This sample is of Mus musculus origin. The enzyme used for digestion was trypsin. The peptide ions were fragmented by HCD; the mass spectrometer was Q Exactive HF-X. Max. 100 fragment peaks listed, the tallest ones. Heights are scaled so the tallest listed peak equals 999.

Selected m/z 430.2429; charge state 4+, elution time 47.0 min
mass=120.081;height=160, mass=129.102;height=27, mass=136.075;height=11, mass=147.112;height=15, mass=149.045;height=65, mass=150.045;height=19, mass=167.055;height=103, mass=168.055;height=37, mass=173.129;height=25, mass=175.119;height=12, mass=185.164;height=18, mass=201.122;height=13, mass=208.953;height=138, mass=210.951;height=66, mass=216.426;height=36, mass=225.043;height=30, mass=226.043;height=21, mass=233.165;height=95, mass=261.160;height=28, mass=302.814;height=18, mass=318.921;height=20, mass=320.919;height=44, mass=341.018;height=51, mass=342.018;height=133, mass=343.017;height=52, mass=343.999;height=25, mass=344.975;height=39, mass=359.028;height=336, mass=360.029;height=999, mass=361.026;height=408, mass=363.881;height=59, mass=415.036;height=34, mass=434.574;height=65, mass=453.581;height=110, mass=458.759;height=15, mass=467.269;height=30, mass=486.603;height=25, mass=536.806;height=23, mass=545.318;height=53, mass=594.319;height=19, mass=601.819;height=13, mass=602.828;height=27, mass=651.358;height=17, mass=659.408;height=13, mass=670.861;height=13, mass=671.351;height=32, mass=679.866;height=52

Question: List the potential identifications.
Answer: FLVGPDGVPVRRYSR, 99%

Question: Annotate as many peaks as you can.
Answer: Imm-F 120.081; Imm-Y 136.075; y1 175.119; a2 233.165; b2 261.160; y9+++ 363.881; y11+++ 434.574; y12+++ 453.581; y7-NH3++ 458.759; y7++ 467.269; y13+++ 486.603; y9-NH3++ 536.806; y9++ 545.318; y10-NH3++ 594.319; y10++ 602.828; y11++ 651.358; y12-H2O++ 670.861; y12-NH3++ 671.351; y12++ 679.866

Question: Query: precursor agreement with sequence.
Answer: Referenced to the computed m/z of 430.2429, the error is +0.1 ppm.